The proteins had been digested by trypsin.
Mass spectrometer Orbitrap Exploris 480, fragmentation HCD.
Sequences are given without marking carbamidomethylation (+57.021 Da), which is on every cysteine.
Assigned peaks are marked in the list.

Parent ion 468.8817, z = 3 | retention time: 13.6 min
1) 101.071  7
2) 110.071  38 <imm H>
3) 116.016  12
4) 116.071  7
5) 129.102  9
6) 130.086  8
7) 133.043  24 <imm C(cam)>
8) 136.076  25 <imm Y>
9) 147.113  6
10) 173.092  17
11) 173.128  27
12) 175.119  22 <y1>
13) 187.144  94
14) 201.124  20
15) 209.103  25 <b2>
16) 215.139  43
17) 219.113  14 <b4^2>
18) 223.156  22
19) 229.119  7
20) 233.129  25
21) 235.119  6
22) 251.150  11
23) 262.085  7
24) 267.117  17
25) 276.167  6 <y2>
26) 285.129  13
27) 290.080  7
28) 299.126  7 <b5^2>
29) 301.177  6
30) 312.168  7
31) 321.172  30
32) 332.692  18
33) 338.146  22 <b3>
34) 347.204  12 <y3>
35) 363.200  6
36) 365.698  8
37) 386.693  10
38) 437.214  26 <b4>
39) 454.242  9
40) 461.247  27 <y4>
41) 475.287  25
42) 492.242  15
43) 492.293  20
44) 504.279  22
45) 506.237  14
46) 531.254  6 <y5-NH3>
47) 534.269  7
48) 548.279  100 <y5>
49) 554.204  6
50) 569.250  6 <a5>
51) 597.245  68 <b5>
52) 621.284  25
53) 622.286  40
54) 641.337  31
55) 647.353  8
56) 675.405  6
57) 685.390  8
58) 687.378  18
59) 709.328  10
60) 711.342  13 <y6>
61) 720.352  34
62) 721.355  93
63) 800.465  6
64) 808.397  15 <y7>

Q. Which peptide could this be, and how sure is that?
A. AHEVCPYSNATR (prob. 99%)
Apparently also in the isolation window: TLVEETSR [z=2] - 215.14 is b2 | 363.20 is y3 | 492.24 is y4 | 621.28 is y5 | 720.35 is y6